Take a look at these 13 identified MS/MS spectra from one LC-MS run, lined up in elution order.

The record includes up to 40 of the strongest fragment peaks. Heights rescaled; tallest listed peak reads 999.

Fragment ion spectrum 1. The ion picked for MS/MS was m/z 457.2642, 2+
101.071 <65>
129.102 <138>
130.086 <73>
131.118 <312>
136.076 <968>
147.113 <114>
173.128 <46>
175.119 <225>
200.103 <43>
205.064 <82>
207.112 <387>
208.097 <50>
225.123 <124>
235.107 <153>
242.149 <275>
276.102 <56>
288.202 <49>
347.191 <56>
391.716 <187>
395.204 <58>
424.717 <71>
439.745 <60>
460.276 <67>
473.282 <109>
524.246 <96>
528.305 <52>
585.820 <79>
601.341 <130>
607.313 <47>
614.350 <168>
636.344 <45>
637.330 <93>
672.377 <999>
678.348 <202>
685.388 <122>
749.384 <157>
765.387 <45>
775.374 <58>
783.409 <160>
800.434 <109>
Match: LQAQNALR
Estimated confidence: 99%
Explained peaks: y1+ at 175.119, y2+ at 288.202, y4+ at 473.282, y5+ at 601.341, y6+ at 672.377, y7+ at 800.434, b2+ at 242.149, y7-NH3+ at 783.409, b2-NH3+ at 225.123, immonium Q at 101.071

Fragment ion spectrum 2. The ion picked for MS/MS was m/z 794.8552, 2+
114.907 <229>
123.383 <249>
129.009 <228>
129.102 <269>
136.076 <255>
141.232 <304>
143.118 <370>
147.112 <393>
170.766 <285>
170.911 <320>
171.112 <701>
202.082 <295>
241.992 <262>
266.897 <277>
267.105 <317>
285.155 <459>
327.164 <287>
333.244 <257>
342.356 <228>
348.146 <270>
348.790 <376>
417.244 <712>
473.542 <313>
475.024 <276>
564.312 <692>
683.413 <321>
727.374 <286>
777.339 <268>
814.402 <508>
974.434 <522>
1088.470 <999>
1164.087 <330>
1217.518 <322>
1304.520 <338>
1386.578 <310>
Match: VANSENC(+57.02)SYFGNVK
Estimated confidence: 99%
Explained peaks: y1+ at 147.112, y4+ at 417.244, y5+ at 564.312, y6+ at 727.374, y7+ at 814.402, y8+ at 974.434, y9+ at 1088.470, y10+ at 1217.518, b2+ at 171.112, b3+ at 285.155, y1-H2O+ at 129.102, a2+ at 143.118, int(NS) at 202.082, immonium Y at 136.076

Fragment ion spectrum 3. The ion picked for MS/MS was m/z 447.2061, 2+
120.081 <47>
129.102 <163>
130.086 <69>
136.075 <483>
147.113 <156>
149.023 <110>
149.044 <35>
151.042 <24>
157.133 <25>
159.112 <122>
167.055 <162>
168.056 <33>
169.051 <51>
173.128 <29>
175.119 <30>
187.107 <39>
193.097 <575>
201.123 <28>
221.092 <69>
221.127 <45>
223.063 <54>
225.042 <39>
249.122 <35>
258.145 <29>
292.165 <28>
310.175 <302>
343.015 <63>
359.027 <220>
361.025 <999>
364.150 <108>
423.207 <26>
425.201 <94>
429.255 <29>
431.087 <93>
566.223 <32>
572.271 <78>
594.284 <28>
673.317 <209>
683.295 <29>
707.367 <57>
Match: GYTFDYK
Estimated confidence: 99%
Explained peaks: y1+ at 147.113, y2+ at 310.175, y3+ at 425.201, y4+ at 572.271, y5+ at 673.317, b2+ at 221.092, y1-H2O+ at 129.102, y1-NH3+ at 130.086, y2-H2O+ at 292.165, b5-H2O+ at 566.223, a2+ at 193.097, int(TF-CO) at 221.127, int(TF) at 249.122, int(TFD) at 364.150, immonium F at 120.081, immonium Y at 136.075

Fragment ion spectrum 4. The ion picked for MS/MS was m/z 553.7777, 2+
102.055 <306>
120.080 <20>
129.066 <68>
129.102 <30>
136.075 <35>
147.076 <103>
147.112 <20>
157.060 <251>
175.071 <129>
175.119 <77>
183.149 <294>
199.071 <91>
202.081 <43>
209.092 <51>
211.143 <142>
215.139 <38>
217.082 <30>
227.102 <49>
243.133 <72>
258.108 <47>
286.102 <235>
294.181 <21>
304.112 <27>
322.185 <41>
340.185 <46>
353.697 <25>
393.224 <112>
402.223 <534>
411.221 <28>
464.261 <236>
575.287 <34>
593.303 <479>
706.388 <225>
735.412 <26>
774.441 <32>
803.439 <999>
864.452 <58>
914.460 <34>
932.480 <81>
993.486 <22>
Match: SSEPIEAAFR
Estimated confidence: 99%
Explained peaks: y1+ at 175.119, y2+ at 322.185, y3+ at 393.224, y4+ at 464.261, y5+ at 593.303, y6+ at 706.388, y6++ at 353.697, y7+ at 803.439, y7++ at 402.223, y8+ at 932.480, b2+ at 175.071, b3+ at 304.112, y5-H2O+ at 575.287, b2-H2O+ at 157.060, b3-H2O+ at 286.102, a2+ at 147.076, int(PI-CO) at 183.149, int(SE-H2O) at 199.071, int(EP-H2O) at 209.092, int(PI) at 211.143, int(IE-CO) at 215.139, int(SE) at 217.082, int(EP) at 227.102, int(IE) at 243.133, int(EPI) at 340.185, int(PIEA) at 411.221, immonium E at 102.055, immonium F at 120.080

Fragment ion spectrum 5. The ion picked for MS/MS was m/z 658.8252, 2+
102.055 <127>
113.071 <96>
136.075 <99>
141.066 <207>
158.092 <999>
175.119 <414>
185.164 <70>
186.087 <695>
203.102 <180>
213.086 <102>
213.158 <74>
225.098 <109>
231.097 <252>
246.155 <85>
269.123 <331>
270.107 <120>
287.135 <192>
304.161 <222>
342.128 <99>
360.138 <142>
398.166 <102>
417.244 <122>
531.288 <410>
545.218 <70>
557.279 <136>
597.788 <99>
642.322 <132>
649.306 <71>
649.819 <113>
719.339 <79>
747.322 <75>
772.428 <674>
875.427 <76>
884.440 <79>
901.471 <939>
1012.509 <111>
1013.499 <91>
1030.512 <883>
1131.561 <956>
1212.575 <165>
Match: NATEELQNLER
Estimated confidence: 99%
Explained peaks: y1+ at 175.119, y2+ at 304.161, y3+ at 417.244, y4+ at 531.288, y6+ at 772.428, y7+ at 901.471, y8+ at 1030.512, y9+ at 1131.561, b2+ at 186.087, b3+ at 287.135, b5+ at 545.218, y5-NH3+ at 642.322, y7-NH3+ at 884.440, y8-H2O+ at 1012.509, y9-H2O++ at 557.279, b3-H2O+ at 269.123, b3-NH3+ at 270.107, b4-H2O+ at 398.166, a2+ at 158.092, precursor-H2O++ at 649.819, int(TE-CO) at 203.102, int(TE-H2O) at 213.086, int(TE) at 231.097, int(TEE-H2O) at 342.128, int(TEE) at 360.138, immonium E at 102.055

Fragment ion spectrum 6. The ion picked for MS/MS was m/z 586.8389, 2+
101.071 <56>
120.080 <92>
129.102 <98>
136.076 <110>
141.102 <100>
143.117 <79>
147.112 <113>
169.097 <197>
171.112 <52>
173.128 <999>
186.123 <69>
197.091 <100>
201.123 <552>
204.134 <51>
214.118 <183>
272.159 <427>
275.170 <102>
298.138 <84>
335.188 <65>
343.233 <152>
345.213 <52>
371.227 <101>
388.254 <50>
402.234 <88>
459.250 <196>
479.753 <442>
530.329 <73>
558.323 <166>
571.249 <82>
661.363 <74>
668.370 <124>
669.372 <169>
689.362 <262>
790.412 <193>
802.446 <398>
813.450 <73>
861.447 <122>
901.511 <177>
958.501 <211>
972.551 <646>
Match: TVAVIMVGGPTK
Estimated confidence: 99%
Explained peaks: y1+ at 147.112, y3+ at 345.213, y4+ at 402.234, y5+ at 459.250, y6+ at 558.323, y7+ at 689.362, y8+ at 802.446, y9+ at 901.511, y10+ at 972.551, b2+ at 201.123, b3+ at 272.159, b4+ at 371.227, y1-H2O+ at 129.102, a2+ at 173.128, a4+ at 343.233, int(VA-CO) at 143.117, int(VA) at 171.112
Probable second peptide in the scan: VNPAEMAAIAGK, charge 2, m/z 586.31; its peaks: y2+ at 204.134, b2+ at 214.118, y3+ at 275.170, y4+ at 388.254, y6+ at 530.329, y7+ at 661.363, y8+ at 790.412, y9+ at 861.447, y10+ at 958.501

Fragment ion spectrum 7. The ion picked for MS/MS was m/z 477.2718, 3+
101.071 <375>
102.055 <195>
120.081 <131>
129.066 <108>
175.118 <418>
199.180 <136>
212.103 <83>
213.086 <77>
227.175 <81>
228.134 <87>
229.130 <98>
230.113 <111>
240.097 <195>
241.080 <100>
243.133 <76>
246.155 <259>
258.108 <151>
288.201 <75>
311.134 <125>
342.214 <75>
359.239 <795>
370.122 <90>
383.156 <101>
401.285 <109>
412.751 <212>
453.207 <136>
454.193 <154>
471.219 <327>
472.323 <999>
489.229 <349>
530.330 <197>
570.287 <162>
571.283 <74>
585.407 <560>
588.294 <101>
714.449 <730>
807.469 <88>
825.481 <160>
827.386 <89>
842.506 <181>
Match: QTSTAVQELILAR
Estimated confidence: 99%
Explained peaks: y1+ at 175.118, y2+ at 246.155, y3+ at 359.239, y4+ at 472.323, y5+ at 585.407, y6+ at 714.449, y7+ at 842.506, b2+ at 230.113, b5+ at 489.229, b6+ at 588.294, y2-NH3+ at 229.130, y3-NH3+ at 342.214, y7-NH3+ at 825.481, y7-H2O++ at 412.751, b2-H2O+ at 212.103, b2-NH3+ at 213.086, b5-H2O+ at 471.219, b6-H2O+ at 570.287, b8-H2O+ at 827.386, a1+ at 101.071, int(LI-CO) at 199.180, int(LI) at 227.175, int(VQ) at 228.134, int(QE-H2O) at 240.097, int(EL) at 243.133, int(QE) at 258.108, immonium E at 102.055

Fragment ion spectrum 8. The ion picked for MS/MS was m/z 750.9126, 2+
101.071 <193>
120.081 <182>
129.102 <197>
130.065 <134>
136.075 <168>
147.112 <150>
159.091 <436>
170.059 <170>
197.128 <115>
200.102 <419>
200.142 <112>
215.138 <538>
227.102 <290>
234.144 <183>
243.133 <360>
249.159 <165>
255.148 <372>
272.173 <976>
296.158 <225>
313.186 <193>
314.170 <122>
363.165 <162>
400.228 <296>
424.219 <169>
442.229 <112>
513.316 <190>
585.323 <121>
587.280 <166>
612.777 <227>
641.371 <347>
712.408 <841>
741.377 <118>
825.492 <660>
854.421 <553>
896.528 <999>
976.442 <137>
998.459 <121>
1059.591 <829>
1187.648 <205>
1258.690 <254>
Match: EIAQYALAQIQPR
Estimated confidence: 99%
Explained peaks: y2+ at 272.173, y3+ at 400.228, y4+ at 513.316, y5+ at 641.371, y6+ at 712.408, y7+ at 825.492, y8+ at 896.528, y9+ at 1059.591, y10+ at 1187.648, y11+ at 1258.690, b2+ at 243.133, b3+ at 314.170, b4+ at 442.229, b3-H2O+ at 296.158, b4-H2O+ at 424.219, b5-H2O+ at 587.280, a2+ at 215.138, int(AQ) at 200.102, int(IAQ) at 313.186, int(AQY) at 363.165, immonium Q at 101.071, immonium Y at 136.075

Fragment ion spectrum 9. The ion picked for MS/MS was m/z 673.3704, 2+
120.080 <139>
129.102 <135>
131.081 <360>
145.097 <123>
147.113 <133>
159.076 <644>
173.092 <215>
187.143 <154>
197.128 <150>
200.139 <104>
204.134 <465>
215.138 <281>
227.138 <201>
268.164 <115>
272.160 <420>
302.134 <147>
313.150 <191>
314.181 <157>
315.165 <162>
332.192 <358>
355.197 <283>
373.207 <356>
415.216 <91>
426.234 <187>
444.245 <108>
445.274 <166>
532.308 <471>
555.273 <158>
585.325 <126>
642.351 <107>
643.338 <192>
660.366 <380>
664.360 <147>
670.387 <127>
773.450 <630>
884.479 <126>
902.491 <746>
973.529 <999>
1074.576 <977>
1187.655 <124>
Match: SALTAELQSLQGK
Estimated confidence: 99%
Explained peaks: y1+ at 147.113, y2+ at 204.134, y3+ at 332.192, y4+ at 445.274, y5+ at 532.308, y6+ at 660.366, y7+ at 773.450, y8+ at 902.491, y9+ at 973.529, y10+ at 1074.576, y11+ at 1187.655, b2+ at 159.076, b3+ at 272.160, b4+ at 373.207, b5+ at 444.245, y1-H2O+ at 129.102, y3-H2O+ at 314.181, y3-NH3+ at 315.165, y6-H2O+ at 642.351, y6-NH3+ at 643.338, y8-H2O+ at 884.479, y11-H2O++ at 585.325, b4-H2O+ at 355.197, b5-H2O+ at 426.234, b6-H2O+ at 555.273, a2+ at 131.081, precursor-H2O++ at 664.360, int(TA-CO) at 145.097, int(TA) at 173.092, int(LT-CO) at 187.143, int(LT-H2O) at 197.128, int(LT) at 215.138, int(TAE) at 302.134, int(LTAE) at 415.216

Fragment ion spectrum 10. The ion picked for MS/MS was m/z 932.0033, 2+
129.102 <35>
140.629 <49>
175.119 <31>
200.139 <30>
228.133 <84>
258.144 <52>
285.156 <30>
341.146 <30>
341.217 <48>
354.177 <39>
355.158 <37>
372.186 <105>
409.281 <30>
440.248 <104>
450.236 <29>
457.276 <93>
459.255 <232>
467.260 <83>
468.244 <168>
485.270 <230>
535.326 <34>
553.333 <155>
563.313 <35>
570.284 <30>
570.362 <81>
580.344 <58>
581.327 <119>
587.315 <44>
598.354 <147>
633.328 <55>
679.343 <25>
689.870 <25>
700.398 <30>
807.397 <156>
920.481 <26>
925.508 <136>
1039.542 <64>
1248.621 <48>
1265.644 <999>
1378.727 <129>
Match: SGLNLLPENPQLQPSQK
Estimated confidence: 99%
Explained peaks: y4+ at 459.255, y5+ at 587.315, y6+ at 700.398, y8+ at 925.508, y9+ at 1039.542, y11+ at 1265.644, y11++ at 633.328, y12+ at 1378.727, y12++ at 689.870, b3+ at 258.144, b4+ at 372.186, b5+ at 485.270, b6+ at 598.354, y1-H2O+ at 129.102, y5-NH3+ at 570.284, y11-NH3+ at 1248.621, b4-H2O+ at 354.177, b4-NH3+ at 355.158, b5-H2O+ at 467.260, b5-NH3+ at 468.244, b6-H2O+ at 580.344, b6-NH3+ at 581.327, b9-H2O+ at 920.481, a5+ at 457.276, a6+ at 570.362, int(LN-CO) at 200.139, int(LN) at 228.133, int(GLN) at 285.156, int(PEN) at 341.146, int(LNL) at 341.217, int(PENPQL) at 679.343

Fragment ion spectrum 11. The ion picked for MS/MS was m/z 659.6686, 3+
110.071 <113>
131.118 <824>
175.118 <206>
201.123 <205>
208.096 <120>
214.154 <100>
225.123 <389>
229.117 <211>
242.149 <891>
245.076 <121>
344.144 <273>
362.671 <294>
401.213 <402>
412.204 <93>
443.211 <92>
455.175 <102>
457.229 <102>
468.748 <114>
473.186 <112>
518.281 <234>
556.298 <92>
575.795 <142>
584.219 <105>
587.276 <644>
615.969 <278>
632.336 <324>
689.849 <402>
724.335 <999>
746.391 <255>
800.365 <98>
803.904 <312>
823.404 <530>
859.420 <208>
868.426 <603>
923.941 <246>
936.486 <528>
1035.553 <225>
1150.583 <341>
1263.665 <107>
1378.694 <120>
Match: LQEDLDLDVLVHGEPER
Estimated confidence: 99%
Explained peaks: y1+ at 175.118, y3+ at 401.213, y5+ at 587.276, y6+ at 724.335, y6++ at 362.671, y7+ at 823.404, y7++ at 412.204, y8+ at 936.486, y8++ at 468.748, y9+ at 1035.553, y9++ at 518.281, y10+ at 1150.583, y10++ at 575.795, y11+ at 1263.665, y11++ at 632.336, y12+ at 1378.694, y12++ at 689.849, y13++ at 746.391, y14++ at 803.904, y15++ at 868.426, b2+ at 242.149, y15-H2O++ at 859.420, y16-NH3++ at 923.941, b2-NH3+ at 225.123, a2+ at 214.154, int(DL-CO) at 201.123, int(DL) at 229.117, int(ED) at 245.076, int(DLD) at 344.144, int(DLDV) at 443.211, int(DLDL) at 457.229, int(EDLD) at 473.186, immonium H at 110.071

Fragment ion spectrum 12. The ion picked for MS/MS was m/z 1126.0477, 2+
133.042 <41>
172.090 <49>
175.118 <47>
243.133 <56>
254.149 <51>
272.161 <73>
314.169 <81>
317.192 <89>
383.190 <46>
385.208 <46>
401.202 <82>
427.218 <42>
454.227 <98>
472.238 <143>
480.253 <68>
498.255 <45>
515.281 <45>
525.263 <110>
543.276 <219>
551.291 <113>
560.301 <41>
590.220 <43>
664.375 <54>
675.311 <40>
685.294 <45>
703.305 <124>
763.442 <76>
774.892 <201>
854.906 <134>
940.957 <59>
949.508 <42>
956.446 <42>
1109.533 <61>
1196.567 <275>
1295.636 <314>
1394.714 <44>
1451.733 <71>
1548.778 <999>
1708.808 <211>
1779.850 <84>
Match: SALEAAC(+57.02)PGVVSC(+57.02)ADVIAYAAR
Estimated confidence: 99%
Explained peaks: y1+ at 175.118, y3+ at 317.192, y4+ at 480.253, y5+ at 551.291, y6+ at 664.375, y7+ at 763.442, y9+ at 949.508, y10+ at 1109.533, y11+ at 1196.567, y12+ at 1295.636, y13+ at 1394.714, y14+ at 1451.733, y15+ at 1548.778, y15++ at 774.892, y16+ at 1708.808, y16++ at 854.906, y17+ at 1779.850, b3+ at 272.161, b4+ at 401.202, b5+ at 472.238, b6+ at 543.276, b7+ at 703.305, b10+ at 956.446, b3-H2O+ at 254.149, b4-H2O+ at 383.190, b5-H2O+ at 454.227, b6-H2O+ at 525.263, b7-H2O+ at 685.294, a6+ at 515.281, a7+ at 675.311, int(LE) at 243.133, int(ALE) at 314.169, int(ALEA) at 385.208, immonium C(cam) at 133.042

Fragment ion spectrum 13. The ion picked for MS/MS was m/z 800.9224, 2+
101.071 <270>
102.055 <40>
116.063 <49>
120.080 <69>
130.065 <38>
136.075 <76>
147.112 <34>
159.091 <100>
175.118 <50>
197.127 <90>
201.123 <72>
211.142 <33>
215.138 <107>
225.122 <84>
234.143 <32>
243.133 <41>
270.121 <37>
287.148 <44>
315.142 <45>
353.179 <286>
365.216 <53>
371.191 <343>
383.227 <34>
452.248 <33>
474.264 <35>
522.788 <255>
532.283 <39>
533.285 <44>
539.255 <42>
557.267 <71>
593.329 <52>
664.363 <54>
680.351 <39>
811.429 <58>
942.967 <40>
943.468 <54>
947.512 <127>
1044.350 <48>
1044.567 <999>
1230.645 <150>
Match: ELQWPPAVVEAFSK
Estimated confidence: 99%
Explained peaks: y1+ at 147.112, y2+ at 234.143, y4+ at 452.248, y6+ at 680.351, y9+ at 947.512, y9++ at 474.264, y10+ at 1044.567, y10++ at 522.788, y11+ at 1230.645, b2+ at 243.133, b3+ at 371.191, b4+ at 557.267, b2-H2O+ at 225.122, b3-H2O+ at 353.179, b4-H2O+ at 539.255, a1+ at 102.055, a2+ at 215.138, int(QW-CO) at 287.148, int(QW) at 315.142, int(PPAV) at 365.216, int(PPAVVE) at 593.329, immonium Q at 101.071, immonium F at 120.080, immonium W at 159.091

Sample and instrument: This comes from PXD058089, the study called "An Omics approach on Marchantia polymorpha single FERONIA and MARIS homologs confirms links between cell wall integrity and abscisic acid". The analysed material came from Marchantia polymorpha. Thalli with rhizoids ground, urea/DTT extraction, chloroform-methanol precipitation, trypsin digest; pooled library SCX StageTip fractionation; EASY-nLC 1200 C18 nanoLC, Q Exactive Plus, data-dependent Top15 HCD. Sample details: run type: fraction series; material: thallus with rhizoids; pooled conditions: Tak-1, Tak-2, Mpfer-1, Mpmri-1; extract: strong cation exchange fractionation; fraction: SCX fraction 6. The peptides come from proteins digested with trypsin. Precursors were fragmented using HCD; instrument: Q Exactive Plus.